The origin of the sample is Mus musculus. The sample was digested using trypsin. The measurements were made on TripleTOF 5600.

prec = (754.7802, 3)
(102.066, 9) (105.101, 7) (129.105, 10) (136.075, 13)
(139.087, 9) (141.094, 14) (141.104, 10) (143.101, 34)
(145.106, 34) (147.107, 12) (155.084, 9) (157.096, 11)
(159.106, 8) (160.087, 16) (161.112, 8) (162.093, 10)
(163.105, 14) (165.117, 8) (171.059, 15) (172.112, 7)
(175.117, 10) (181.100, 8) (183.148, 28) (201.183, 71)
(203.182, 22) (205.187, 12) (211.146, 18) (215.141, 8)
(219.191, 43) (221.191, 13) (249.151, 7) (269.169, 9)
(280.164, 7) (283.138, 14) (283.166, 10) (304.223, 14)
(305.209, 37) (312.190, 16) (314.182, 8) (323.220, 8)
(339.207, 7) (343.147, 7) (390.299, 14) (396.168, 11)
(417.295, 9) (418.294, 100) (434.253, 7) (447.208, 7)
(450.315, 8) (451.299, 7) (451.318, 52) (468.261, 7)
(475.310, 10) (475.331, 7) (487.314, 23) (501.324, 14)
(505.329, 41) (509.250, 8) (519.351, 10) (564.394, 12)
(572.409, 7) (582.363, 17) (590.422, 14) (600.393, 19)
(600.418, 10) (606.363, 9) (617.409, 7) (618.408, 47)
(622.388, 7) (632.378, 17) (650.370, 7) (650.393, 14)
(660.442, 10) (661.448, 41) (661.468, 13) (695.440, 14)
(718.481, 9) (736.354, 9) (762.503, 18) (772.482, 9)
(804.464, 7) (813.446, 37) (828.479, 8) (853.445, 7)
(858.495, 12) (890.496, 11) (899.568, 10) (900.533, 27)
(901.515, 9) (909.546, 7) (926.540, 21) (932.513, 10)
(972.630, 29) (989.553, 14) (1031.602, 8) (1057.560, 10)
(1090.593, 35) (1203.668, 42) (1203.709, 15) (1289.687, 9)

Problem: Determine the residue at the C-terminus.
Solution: Lysine, symbol K.

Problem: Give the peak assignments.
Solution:
- 451.318: y1
- 564.394: y2
- 661.448: y3
- 762.503: y4
- 972.630: y6
- 418.294: b1
- 505.329: b2
- 618.408: b3
- 772.482: b5
- 900.533: b6
- 1031.602: b7
- 487.314: b2-H2O
- 600.393: b3-H2O
- 390.299: a1
- 590.422: a3
- 283.138: PGQ internal
- 312.190: TPI internal
- 305.209: tag ion

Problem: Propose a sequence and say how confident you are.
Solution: (itraq8)-ISLPGQMTGTPITPLK(itraq8)
Reliability: very strong

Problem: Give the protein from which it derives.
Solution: Golgi reassembly-stacking protein 2 (Gorasp2, Q99JX3), residues 213 to 228.

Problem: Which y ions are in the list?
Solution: y1, y2, y3, y4 and y6.